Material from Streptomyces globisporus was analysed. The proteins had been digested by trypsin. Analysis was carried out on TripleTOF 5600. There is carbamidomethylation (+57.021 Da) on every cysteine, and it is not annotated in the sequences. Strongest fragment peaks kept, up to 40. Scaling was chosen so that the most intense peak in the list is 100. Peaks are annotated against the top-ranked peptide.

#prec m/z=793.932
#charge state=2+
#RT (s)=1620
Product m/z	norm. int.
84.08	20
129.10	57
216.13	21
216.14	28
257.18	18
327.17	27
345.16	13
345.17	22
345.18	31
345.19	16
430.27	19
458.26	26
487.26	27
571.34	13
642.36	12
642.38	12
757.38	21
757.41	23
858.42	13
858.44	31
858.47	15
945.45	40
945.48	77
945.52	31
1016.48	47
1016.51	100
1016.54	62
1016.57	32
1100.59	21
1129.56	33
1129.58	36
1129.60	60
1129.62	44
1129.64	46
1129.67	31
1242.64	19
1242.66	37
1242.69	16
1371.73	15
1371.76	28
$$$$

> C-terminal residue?
It is arginine (R).

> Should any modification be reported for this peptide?
None to report.

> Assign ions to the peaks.
487.26 -> y4, 757.41 -> y7 +GVN, 858.44 -> y8 +T, 945.48 -> y9 +S, 1016.51 -> y10 +A, 1129.60 -> y11 +L, 1242.69 -> y12 +I, 1371.73 -> y13 +E, 216.14 -> b2 +SK, 345.18 -> b3 +E, 458.26 -> b4 +I, 571.34 -> b5 +L, 642.38 -> b6 +A, 1100.59 -> b11, 327.17 -> b3-H2O, 430.27 -> a4, 84.08 -> immonium K-NH3

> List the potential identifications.
SKEILASTGVNPNTR
Probability correct: 99%

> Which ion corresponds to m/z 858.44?
The identity of the m/z 858.44 peak is y8: the last 8 residues (TGVNPNTR), charge 1+.